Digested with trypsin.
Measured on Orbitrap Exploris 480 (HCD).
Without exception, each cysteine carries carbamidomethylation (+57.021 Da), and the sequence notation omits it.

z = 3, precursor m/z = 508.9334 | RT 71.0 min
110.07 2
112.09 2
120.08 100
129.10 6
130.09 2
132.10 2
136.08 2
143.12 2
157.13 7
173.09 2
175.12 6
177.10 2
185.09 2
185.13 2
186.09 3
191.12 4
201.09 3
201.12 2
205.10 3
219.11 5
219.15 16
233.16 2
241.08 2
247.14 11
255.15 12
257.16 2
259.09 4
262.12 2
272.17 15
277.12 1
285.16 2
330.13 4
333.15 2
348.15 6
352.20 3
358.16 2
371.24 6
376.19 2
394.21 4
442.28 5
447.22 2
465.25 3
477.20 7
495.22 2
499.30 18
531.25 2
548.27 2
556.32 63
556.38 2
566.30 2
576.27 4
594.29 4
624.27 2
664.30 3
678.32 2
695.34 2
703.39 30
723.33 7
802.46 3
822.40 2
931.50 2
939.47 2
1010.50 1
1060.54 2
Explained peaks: 112.09 -> immonium R-17, 120.08 -> immonium F, 173.09 -> int. AE-28, 175.12 -> y1, 177.10 -> int. FG-28, 186.09 -> int. GGA, 191.12 -> int. FA-28, 201.09 -> int. AE, 205.10 -> int. FG, 219.11 -> int. FA, 219.15 -> a2, 241.08 -> int. EE-18, 247.14 -> b2, 255.15 -> y2-17, 259.09 -> int. EE, 262.12 -> int. FGG, 272.17 -> y2, 285.16 -> int. GGAV, 330.13 -> int. AEE, 333.15 -> int. FGGA, 348.15 -> int. FAE, 352.20 -> y7(2+), 358.16 -> int. EEV, 371.24 -> y3, 376.19 -> int. EVF, 394.21 -> b3, 442.28 -> y4, 447.22 -> int. VFAE, 465.25 -> b4, 477.20 -> int. FAEE, 499.30 -> y5, 556.32 -> y6, 566.30 -> y11(2+), 594.29 -> b5, 695.34 -> a6, 703.39 -> y7, 723.33 -> b6, 802.46 -> y8, 822.40 -> b7, 931.50 -> y9, 1060.54 -> y10
Interpretation: FVFAEEVFGGAVPR, 0.99
PTMs: none; Theoretical neutral mass: 1523.7773 Da; Mass error: +0.7 ppm; Backbone bonds with an ion: 12 of 13; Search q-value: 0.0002; Stretches of unproven order: F1-V2